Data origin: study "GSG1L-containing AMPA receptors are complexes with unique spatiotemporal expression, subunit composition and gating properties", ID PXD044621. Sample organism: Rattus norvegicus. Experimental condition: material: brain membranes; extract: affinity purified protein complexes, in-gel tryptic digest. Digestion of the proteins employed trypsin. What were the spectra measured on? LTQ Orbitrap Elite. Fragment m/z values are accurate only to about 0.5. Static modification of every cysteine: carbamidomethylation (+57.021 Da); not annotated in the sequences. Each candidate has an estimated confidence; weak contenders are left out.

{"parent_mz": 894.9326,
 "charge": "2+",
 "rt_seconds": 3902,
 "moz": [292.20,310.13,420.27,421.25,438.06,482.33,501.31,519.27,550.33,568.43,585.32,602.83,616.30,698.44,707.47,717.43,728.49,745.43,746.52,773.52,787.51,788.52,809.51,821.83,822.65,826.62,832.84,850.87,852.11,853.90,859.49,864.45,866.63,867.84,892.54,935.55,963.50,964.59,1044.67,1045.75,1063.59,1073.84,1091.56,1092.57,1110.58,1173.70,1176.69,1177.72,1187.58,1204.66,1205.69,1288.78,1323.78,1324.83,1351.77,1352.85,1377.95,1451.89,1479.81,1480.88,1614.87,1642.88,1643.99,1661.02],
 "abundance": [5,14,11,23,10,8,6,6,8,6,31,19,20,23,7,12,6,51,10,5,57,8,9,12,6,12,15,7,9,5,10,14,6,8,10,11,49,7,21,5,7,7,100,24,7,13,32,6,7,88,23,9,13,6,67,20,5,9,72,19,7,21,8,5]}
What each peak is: 310.13: y(2) +YK; 585.32: y(4) +FQ; 698.44: y(5) +L; 826.62: y(6) +Q; 1044.67: y(8) +FA; 1173.70: y(9) +E; 1288.78: y(10) +D; 773.52: y(12)^2 +TR; 501.31: b(4); 616.30: b(5) +D; 745.43: b(6) +E; 892.54: b(7) +F; 963.50: b(8) +A; 482.33: b(8)^2; 1091.56: b(9) +Q; 1204.66: b(10) +L; 602.83: b(10)^2; 1351.77: b(11) +F; 1479.81: b(12) +Q; 1642.88: b(13) +Y; 292.20: y(2)-H2O; 420.27: y(3)-H2O; 421.25: y(3)-NH3; 568.43: y(4)-NH3; 809.51: y(6)-NH3; 728.49: b(6)-NH3; 1187.58: b(10)-NH3; 717.43: a(6); 864.45: a(7); 935.55: a(8); 1063.59: a(9); 1176.69: a(10); 1323.78: a(11); 1614.87: a(13); 746.52: b(6) M+1; 964.59: b(8) M+1; 1045.75: y(8) M+1; 1092.57: b(9) M+1; 1205.69: b(10) M+1; 1352.85: b(11) M+1; 1480.88: b(12) M+1; 1643.99: b(13) M+1
Proposed sequence: (+27.99)-SQTRDEFAQLFQYK (likely) / SQT(+27.99)RDEFAQLFQYK (unlikely) / S(+27.99)QTRDEFAQLFQYK (unlikely)
Same sequence; the site is what is uncertain.
Precursor neutral mass: 1787.851 Da